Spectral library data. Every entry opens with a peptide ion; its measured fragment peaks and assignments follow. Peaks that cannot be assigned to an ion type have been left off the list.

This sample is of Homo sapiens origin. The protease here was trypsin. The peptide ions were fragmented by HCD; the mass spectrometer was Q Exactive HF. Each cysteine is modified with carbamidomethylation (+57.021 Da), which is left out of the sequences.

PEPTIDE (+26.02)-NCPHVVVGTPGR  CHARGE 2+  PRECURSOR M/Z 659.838
[133.043,25] "Imm-C(cam)"
[141.066,9] "b1"
[158.092,61] "y1-NH3"
[175.119,32] "y1"
[207.124,31] "internal PH-CO"
[209.140,7] "internal HV-CO"
[235.119,67] "internal PH"
[237.134,13] "internal HV"
[273.101,37] "a2"
[301.096,27] "b2"
[312.166,40] "y3-NH3"
[329.192,17] "y3"
[334.187,11] "internal PHV"
[433.255,10] "internal PHVV"
[461.266,11] "y9 2+"
[487.261,32] "y5"
[507.212,9] "a4"
[509.793,9] "y10 2+"
[535.207,26] "b4"
[586.330,41] "y6"
[634.274,10] "b5"
[685.397,100] "y7"
[784.466,96] "y8"
[921.524,33] "y9"
[1018.576,78] "y10"
Confidence in the match: 90%

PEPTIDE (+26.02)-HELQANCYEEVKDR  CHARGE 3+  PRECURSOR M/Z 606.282
[133.043,54] "Imm-C(cam)"
[136.075,100] "Imm-Y"
[136.087,36] "a1"
[164.081,36] "b1"
[175.118,72] "y1"
[186.087,10] "internal AN"
[265.129,16] "a2"
[267.637,8] "b4 2+"
[290.145,14] "y2"
[293.124,54] "b2"
[314.674,11] "y5-H2O 2+"
[401.213,10] "y3-NH3"
[406.207,54] "b3"
[418.239,25] "y3"
[440.191,15] "b7 2+"
[517.307,41] "y4"
[534.265,64] "b4"
[588.275,8] "b5-NH3"
[628.340,9] "y5-H2O"
[646.349,41] "y5"
[691.348,10] "a6"
[719.345,28] "b6"
[757.382,16] "y6-H2O"
[775.391,56] "y6"
[851.379,7] "a7"
[879.375,12] "b7"
[938.453,43] "y7"
[1098.485,11] "y8"
Confidence in the match: 90%